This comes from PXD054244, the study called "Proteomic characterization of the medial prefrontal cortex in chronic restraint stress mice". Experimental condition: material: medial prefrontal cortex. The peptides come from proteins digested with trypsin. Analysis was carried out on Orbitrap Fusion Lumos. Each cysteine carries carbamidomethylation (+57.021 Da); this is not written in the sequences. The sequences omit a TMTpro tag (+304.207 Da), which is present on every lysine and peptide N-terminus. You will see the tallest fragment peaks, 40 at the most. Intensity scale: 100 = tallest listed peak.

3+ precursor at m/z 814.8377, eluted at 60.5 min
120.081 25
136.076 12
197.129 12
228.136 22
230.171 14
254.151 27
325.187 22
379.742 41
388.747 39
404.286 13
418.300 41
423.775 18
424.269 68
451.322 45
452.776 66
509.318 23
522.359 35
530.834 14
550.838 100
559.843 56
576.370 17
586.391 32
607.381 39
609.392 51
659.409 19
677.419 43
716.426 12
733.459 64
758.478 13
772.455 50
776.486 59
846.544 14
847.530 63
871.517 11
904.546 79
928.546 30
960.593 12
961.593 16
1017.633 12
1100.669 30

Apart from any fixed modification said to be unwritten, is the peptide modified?
None to report.

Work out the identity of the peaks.
y1 (451.32); y2 (522.36); y3 (609.39); y4 (772.46); y5 (871.52); y6 (928.55); b1 (404.29); b3 (576.37); b4 (677.42); b5 (776.49); b6 (847.53); b7 (904.55); b8 (1017.63); b4-H2O (659.41); b5-H2O (758.48); b9-H2O (1100.67); internal VAG (228.14); imm Y (136.08)

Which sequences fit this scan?
VTATVAGLTLLAVGVYSAK, very strong

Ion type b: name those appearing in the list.
b1, b3, b4, b5, b6, b7 and b8.

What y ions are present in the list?
y1, y2, y3, y4, y5 and y6.

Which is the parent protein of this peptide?
ATPase family AAA domain-containing protein 3A (Atad3a, Q925I1), residues 246 to 264.